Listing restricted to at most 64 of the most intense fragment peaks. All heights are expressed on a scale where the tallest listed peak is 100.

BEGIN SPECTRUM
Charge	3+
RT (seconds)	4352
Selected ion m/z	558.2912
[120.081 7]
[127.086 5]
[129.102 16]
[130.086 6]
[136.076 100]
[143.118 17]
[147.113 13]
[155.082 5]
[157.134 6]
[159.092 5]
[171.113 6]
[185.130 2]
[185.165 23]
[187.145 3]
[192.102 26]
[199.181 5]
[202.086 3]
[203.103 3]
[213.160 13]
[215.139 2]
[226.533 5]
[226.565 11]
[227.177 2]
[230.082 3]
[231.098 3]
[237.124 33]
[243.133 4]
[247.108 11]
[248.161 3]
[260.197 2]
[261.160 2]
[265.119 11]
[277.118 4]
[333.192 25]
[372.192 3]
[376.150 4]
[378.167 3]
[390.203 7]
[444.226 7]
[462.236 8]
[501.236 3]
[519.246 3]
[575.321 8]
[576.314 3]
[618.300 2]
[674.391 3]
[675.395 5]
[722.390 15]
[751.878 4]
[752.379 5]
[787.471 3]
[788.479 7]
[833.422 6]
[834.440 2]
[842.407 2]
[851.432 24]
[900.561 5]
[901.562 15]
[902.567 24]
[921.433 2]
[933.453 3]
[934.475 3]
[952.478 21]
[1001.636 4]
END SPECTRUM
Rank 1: GLGPLGEKFESFYTK
Confidence in the match: 0.90
Elemental formula: C79H117N17O23
Theoretical neutral mass: 1671.8508 Da
Precursor mass error: +0.6 ppm
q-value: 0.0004
Protein: Acetamidase/formamidase (Ferpe_0150, H9U9W0)
Location: 97-111
Species: Fervidobacterium pennivorans
Fragment ions:
m/z 120.081: F immonium
m/z 129.102: y1-H2O
m/z 130.086: y1-NH3
m/z 136.076: Y immonium
m/z 143.118: a2
m/z 147.113: y1
m/z 171.113: b2
m/z 248.161: y2
m/z 618.300: y10^2
m/z 751.878: y13^2
m/z 752.379: y13^2 isotope
m/z 921.433: y7
Another precursor seems to contribute: YTEFLEWK, 2+, precursor 558.27. Ions: b2 265.119, y2 333.192, y3 462.236, y4 575.321, y5 722.390, y6 851.432, y7 952.478

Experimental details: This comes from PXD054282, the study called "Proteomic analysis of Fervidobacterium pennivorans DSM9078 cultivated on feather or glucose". Biological source: Fervidobacterium pennivorans DSM 9078. The sample: strain: DSM 9078; genome: CP003260. The peptides come from proteins digested with trypsin. MS used: Orbitrap Exploris 480.